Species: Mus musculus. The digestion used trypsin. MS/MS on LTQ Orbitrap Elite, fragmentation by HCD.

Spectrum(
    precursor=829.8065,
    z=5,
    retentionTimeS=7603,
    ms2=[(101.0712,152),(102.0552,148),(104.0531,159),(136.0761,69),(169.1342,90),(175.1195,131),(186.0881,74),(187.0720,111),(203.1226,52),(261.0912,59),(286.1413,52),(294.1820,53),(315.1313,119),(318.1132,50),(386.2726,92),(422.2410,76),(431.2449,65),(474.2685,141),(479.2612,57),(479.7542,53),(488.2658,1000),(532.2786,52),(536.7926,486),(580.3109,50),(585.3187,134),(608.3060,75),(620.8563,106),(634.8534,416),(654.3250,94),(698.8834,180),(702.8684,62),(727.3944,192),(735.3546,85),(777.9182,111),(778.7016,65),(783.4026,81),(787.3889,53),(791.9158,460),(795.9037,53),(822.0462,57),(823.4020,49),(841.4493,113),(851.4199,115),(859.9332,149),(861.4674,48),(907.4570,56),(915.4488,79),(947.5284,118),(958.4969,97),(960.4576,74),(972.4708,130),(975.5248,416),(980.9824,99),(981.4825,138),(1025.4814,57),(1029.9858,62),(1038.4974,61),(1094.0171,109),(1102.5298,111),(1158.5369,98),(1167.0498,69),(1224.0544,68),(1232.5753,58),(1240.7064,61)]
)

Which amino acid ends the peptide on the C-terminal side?
R, arginine.

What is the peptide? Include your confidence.
#1 (tmt)-RPQYSNPPVQGEVMEGADNQGAGEQGRPVRQNMYR: 99%

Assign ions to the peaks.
[(175.1195, "y1"), (532.2786, "y8(2+)"), (702.8684, "y11(2+)"), (795.9037, "y13(2+)"), (859.9332, "y15(2+)"), (980.9824, "y17(2+)"), (654.3250, "y17(3+)"), (1038.4974, "y18(2+)"), (1102.5298, "y20(2+)"), (735.3546, "y20(3+)"), (1167.0498, "y21(2+)"), (1232.5753, "y22(2+)"), (822.0462, "y22(3+)"), (386.2726, "b1"), (431.2449, "b5(2+)"), (975.5248, "b6"), (488.2658, "b6(2+)"), (536.7926, "b7(2+)"), (585.3187, "b8(2+)"), (634.8534, "b9(2+)"), (698.8834, "b10(2+)"), (727.3944, "b11(2+)"), (791.9158, "b12(2+)"), (841.4493, "b13(2+)"), (787.3889, "y13-NH3(2+)"), (851.4199, "y15-NH3(2+)"), (915.4488, "y16-NH3(2+)"), (972.4708, "y17-NH3(2+)"), (1029.9858, "y18-NH3(2+)"), (1094.0171, "y20-NH3(2+)"), (1158.5369, "y21-NH3(2+)"), (1224.0544, "y22-NH3(2+)"), (422.2410, "b5-H2O(2+)"), (958.4969, "b6-NH3"), (479.2612, "b6-H2O(2+)"), (479.7542, "b6-NH3(2+)"), (783.4026, "b12-NH3(2+)"), (947.5284, "a6"), (186.0881, "int. QG"), (187.0720, "int. GE"), (261.0912, "int. ME"), (286.1413, "int. GEV"), (294.1820, "int. PPV"), (315.1313, "int. QGE"), (318.1132, "int. MEG"), (608.3060, "int. PPVQGE"), (101.0712, "imm Q"), (102.0552, "imm E"), (104.0531, "imm M"), (136.0761, "imm Y"), (981.4825, "y17(2+) 13C")]

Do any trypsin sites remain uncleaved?
Missed cleavage count: 1; located after R30.

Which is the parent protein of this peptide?
Y-box-binding protein 1 (Ybx1, P62960), residues 203 to 237.

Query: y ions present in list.
y1, y8, y11, y13, y15, y17, y18, y20, y21 and y22.

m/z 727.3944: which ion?
At m/z 727.3944: b11(2+), corresponding to the first 11 residues (RPQYSNPPVQG), charge 2+.